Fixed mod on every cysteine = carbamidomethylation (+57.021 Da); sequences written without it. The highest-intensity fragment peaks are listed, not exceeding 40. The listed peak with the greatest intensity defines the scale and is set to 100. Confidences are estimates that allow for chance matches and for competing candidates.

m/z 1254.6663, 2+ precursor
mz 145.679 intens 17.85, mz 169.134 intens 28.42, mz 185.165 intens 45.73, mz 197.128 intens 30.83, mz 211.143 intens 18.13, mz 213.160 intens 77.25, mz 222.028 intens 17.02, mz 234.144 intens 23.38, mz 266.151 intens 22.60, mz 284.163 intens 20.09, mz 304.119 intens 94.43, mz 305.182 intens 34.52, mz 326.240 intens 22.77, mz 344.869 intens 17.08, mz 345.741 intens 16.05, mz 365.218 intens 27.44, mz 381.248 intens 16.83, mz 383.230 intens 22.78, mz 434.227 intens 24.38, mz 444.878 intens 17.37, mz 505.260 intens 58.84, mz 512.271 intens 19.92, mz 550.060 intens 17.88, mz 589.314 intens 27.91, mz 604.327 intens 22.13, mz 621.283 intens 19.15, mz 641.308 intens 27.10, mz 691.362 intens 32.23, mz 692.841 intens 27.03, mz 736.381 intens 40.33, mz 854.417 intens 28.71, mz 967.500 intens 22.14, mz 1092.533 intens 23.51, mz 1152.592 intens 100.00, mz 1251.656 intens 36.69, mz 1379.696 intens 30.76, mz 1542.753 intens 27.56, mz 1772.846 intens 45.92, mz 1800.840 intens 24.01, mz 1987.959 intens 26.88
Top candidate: VILPVSVEEYQVGQLYSVAEASK
Certainty: 0.99
Also possible: nothing close
Formula: C114H182N26O37
Calculated mass: 2507.3159 Da
Precursor mass error: +0.8 ppm
Intensity explained: 60%
Backbone bonds with an ion: 15 of 22
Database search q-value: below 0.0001
Neutral mass: 2507.318 Da
Residues whose order the peaks leave open: V1-I2, P4-V7, G13-Q14, S22-K23
Marked peaks:
  169.134 internal PV-CO
  185.165 a2
  197.128 internal PV
  211.143 internal LP
  213.160 b2
  234.144 y2
  305.182 y3
  326.240 b3
  383.230 internal PVSV
  434.227 y4
  505.260 y5
  512.271 internal PVSVE
  604.327 y6
  641.308 internal PVSVEE
  691.362 y7
  854.417 y8
  967.500 y9
  1152.592 y11
  1251.656 y12
  1379.696 y13
  1542.753 y14
  1800.840 y16

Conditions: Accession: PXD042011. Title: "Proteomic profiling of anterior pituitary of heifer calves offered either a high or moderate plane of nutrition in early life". Species: Bos taurus. The sample: material: anterior pituitary; treatment: high plane of nutrition; time: 21 weeks of age. Digestion was done with trypsin. Instrument and fragmentation method: Q Exactive HF, HCD.